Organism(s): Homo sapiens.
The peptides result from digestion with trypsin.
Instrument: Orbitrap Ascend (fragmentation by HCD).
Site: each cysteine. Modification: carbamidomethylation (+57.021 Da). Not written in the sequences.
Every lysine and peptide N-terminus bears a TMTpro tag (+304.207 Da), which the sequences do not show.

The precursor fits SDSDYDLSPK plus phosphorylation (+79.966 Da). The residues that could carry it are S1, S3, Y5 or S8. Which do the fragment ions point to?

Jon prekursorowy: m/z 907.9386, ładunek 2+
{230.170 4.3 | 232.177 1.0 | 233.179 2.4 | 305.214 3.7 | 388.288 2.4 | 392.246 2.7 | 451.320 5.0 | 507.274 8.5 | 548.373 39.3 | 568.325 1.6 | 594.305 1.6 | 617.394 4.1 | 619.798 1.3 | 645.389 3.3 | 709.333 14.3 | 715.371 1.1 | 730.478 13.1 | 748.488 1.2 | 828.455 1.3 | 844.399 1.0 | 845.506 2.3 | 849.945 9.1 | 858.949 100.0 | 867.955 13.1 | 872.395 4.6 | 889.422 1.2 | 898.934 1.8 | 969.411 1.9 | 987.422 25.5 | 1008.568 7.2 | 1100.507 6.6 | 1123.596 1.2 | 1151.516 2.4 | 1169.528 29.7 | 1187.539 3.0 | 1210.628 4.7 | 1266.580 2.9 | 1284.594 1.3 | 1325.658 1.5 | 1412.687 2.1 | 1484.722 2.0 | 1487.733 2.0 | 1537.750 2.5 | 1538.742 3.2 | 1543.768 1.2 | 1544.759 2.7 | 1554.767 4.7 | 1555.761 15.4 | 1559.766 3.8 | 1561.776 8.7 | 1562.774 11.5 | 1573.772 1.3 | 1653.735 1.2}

The site is S8: SDSDYDLS(ph)PK. It is S8, and not Y5, that fits b5 at 872.395, b6 at 987.422 and b7 at 1100.507. On the basis of b4 at 709.333, b6 at 987.422 and b7 at 1100.507, the site that fits is S8, not S3. The signal assigned to b2 at 507.274, b4 at 709.333 and b6 at 987.422 is compatible with S8 and not with S1.

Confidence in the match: 99%
Annotation:
whole tag	305.214
b1	392.246
y1	451.320
b2	507.274
y2	548.373
b3	594.305
y3-H3PO4	617.394
b4	709.333
y3	715.371
y4-H3PO4	730.478
y4	828.455
a5	844.399
y5-H3PO4	845.506
precursor-H3PO4++	858.949
b5	872.395
precursor-H2O++	898.934
b6-H2O	969.411
b6	987.422
y6-H3PO4	1008.568
b7	1100.507
y7-H3PO4	1123.596
b8-H3PO4	1169.528
y8-H3PO4	1210.628
b9-H3PO4	1266.580
y9-H3PO4	1325.658